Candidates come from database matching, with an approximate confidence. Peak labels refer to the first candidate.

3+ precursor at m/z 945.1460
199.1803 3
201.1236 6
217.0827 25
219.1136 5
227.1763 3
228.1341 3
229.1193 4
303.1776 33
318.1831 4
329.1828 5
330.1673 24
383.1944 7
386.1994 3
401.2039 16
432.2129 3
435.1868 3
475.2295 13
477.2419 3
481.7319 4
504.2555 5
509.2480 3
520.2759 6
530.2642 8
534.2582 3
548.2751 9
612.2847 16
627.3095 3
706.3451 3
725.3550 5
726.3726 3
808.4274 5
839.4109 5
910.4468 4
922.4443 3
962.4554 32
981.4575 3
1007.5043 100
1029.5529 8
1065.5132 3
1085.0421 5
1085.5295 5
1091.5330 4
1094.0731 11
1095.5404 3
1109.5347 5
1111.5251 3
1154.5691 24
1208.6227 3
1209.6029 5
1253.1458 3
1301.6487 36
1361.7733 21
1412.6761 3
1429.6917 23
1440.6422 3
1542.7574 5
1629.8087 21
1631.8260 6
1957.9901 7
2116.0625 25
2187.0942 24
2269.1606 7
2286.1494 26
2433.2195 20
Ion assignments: 303.1776 is y2; 475.2295 is y4; 612.2847 is y5; 725.3550 is y6; 839.4109 is y7; 910.4468 is y8; 1007.5043 is y9; 504.2555 is y9++; 1154.5691 is y10; 1301.6487 is y11; 1429.6917 is y12; 1542.7574 is y13; 1629.8087 is y14; 1957.9901 is y17; 2116.0625 is y19; 2187.0942 is y20; 2286.1494 is y21; 2433.2195 is y22; 217.0827 is b2; 330.1673 is b3; 401.2039 is b4; 548.2751 is b5; 1091.5330 is b11; 1208.6227 is b23++; 1412.6761 is y12-NH3; 706.3451 is y12-H2O++; 1085.0421 is y20-H2O++; 1085.5295 is y20-NH3++; 2269.1606 is y21-NH3; 383.1944 is b4-H2O; 530.2642 is b5-H2O; 520.2759 is a5; 201.1236 is int(LS); 219.1136 is int(AF); 228.1341 is int(NL); 318.1831 is int(AFV); 329.1828 is int(TNL)
ID: SEIAFVATGTNLSLQFFPANLHGDQR [0.99]
Share of listed intensity explained: 78%
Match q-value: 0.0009
Source protein: Core-binding factor subunit beta (cbfb, A0A140LGT1)
Taxon: Danio rerio
Neutral mass: 2832.416 Da
Order not shown by the fragments: S1-E2, T8-G9, T10-N11, Q25-R26

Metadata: The sample was prepared from Danio rerio. Sample conditions: material: regenerating mandible tissue. Peptides were produced with trypsin as the protease. Spectra were acquired on Q Exactive HF. Fragments with a clear isotope pattern were recalculated as singly charged ions.